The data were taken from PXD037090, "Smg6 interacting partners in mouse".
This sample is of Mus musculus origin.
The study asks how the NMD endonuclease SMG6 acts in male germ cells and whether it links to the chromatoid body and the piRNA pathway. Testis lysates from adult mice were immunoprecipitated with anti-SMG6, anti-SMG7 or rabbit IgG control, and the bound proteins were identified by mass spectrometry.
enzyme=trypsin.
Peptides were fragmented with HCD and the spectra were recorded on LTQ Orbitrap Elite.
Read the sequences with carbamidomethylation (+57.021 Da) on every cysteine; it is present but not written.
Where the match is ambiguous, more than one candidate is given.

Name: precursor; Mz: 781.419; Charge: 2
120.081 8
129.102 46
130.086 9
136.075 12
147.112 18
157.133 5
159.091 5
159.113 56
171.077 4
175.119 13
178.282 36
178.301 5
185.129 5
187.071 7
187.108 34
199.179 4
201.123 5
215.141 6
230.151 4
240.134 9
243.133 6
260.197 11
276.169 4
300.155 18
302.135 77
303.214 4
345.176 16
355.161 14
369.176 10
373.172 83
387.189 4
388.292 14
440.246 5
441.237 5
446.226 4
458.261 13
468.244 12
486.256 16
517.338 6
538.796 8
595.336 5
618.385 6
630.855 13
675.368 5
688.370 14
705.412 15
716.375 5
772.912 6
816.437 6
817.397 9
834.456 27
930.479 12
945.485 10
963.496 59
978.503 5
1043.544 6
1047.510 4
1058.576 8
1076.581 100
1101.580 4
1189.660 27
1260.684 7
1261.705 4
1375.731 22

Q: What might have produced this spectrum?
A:
1. SVDAILEESTEKLK, probability 99%

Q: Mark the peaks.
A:
| m/z | ion |
|---|---|
| 1076.581 | y9 |
| 373.172 | b4 |
| 302.135 | b3 |
| 963.496 | y8 |
| 159.113 | a2 |
| 129.102 | y1-H2O |
| 187.108 | b2 |
| 1189.660 | y10 |
| 834.456 | y7 |
| 1375.731 | y12 |
| 300.155 | int. DAI |
| 147.112 | y1 |
| 486.256 | b5 |
| 345.176 | a4 |
| 705.412 | y6 |
| 388.292 | y3 |
| 355.161 | b4-H2O |
| 688.370 | y12^2 |
| 630.855 | y11^2 |
| 458.261 | a5 |
| 468.244 | b5-H2O |
| 260.197 | y2 |
| 945.485 | y8-H2O |
| 130.086 | y1-NH3 |
| 538.796 | y9^2 |
| 1058.576 | y9-H2O |
| 187.071 | int. DA |
| 772.912 | precursor-NH3^2 |
| 243.133 | int. LE |
| 816.437 | y7-H2O |
| 618.385 | y5 |
| 215.141 | int. LE-CO |
| 517.338 | y4 |
| 595.336 | y10^2 |
| 157.133 | int. AI-CO |
| 185.129 | int. AI |
| 446.226 | int. STEK |

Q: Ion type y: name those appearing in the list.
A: y1, y2, y3, y4, y5, y6, y7, y8, y9, y10, y11 and y12.

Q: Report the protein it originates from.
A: Ubiquitin carboxyl-terminal hydrolase 47 (Usp47, Q8BY87), residues 868 to 881.

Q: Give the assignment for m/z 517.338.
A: m/z 517.338, ion y4, the last 4 residues (EKLK), charge 1+.